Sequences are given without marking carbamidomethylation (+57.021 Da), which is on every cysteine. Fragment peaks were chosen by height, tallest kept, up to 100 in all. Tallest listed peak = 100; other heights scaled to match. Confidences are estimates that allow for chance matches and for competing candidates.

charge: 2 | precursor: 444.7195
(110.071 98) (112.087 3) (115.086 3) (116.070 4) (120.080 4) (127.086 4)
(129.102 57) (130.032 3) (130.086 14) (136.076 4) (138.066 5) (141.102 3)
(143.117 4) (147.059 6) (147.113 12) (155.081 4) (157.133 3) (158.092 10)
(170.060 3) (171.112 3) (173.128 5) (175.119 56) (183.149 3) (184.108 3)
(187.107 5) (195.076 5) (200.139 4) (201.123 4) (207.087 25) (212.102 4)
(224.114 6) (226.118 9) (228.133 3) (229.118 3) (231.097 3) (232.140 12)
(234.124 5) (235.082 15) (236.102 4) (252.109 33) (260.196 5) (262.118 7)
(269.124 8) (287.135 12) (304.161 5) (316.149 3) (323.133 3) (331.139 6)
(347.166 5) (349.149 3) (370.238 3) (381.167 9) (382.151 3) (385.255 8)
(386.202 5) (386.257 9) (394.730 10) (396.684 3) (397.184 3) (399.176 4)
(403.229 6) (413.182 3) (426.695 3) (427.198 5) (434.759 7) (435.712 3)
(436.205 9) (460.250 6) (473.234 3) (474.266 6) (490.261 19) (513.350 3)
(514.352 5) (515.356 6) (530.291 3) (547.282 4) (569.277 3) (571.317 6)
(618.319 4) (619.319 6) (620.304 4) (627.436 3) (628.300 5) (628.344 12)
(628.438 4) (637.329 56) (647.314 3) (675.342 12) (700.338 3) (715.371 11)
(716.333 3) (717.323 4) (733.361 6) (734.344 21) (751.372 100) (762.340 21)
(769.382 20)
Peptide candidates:
#1 HNFSVER | high, 99%
Precursor error: -0.6 ppm | Protein: Tandem C2 domains nuclear protein (TC2N, Q8N9U0)
Fragment assignments:
175.119,y1
304.161,y2
403.229,y3
490.261,y4
637.329,y5
751.372,y6
252.109,b2
399.176,b3
158.092,y1-NH3
287.135,y2-NH3
386.202,y3-NH3
473.234,y4-NH3
619.319,y5-H2O
620.304,y5-NH3
733.361,y6-H2O
734.344,y6-NH3
235.082,b2-NH3
381.167,b3-H2O
382.151,b3-NH3
349.149,b6-NH3^2
224.114,a2
435.712,precursor-H2O^2
436.205,precursor-NH3^2
187.107,SV internal
201.123,VE-CO internal
229.118,VE internal
234.124,NF-CO internal
262.118,NF internal
316.149,SVE internal
110.071,imm. H
112.087,imm. R-NH3
120.080,imm. F

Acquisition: Organism of origin: Homo sapiens. Conditions of this sample: clinical group: histologically normal; time: adult; material: platelets; extract: SDS-PAGE gel protein fractionation; method: gel fractionation, LTQ Orbitrap Elite; fraction: 10. Proteins were digested with trypsin. Fragmentation was done with HCD.